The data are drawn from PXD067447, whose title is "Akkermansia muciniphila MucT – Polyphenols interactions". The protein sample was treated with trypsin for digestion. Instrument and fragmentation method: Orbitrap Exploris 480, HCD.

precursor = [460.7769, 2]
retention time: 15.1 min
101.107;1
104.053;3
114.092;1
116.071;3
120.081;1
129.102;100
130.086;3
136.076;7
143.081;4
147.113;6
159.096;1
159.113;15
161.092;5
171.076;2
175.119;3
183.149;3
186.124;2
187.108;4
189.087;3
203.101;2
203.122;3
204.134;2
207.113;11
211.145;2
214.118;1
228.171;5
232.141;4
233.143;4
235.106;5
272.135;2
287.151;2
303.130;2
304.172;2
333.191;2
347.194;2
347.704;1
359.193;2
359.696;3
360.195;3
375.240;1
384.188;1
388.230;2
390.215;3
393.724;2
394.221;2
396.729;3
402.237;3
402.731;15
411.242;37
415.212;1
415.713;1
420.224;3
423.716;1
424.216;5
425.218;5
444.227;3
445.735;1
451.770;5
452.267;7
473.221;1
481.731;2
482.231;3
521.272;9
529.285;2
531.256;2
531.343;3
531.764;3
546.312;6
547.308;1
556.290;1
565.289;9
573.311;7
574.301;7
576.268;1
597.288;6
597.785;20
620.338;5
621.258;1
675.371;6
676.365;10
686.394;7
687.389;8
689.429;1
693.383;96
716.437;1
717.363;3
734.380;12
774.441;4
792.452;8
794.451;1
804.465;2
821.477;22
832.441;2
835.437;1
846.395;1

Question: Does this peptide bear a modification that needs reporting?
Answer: No modifications to list.

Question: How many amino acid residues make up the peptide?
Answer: Its length is 7 residues.

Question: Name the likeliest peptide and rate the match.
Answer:
1) VKFRWGK (confidence 0.99)

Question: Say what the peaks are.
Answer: 147.113 = y1, 204.134 = y2, 390.215 = y3, 546.312 = y4, 693.383 = y5, 347.194 = y5++, 821.477 = y6, 411.242 = y6++, 228.171 = b2, 375.240 = b3, 531.343 = b4, 774.441 = b6, 129.102 = y1-H2O, 130.086 = y1-NH3, 186.124 = y2-H2O, 187.108 = y2-NH3, 529.285 = y4-NH3, 676.365 = y5-NH3, 402.731 = y6-NH3++, 211.145 = b2-NH3, 451.770 = parent-H2O++, 452.267 = parent-NH3++, 101.107 = immonium K, 120.081 = immonium F

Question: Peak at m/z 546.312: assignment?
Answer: The annotation at m/z 546.312 is y4, which stands for the last 4 residues (RWGK), charge 1+.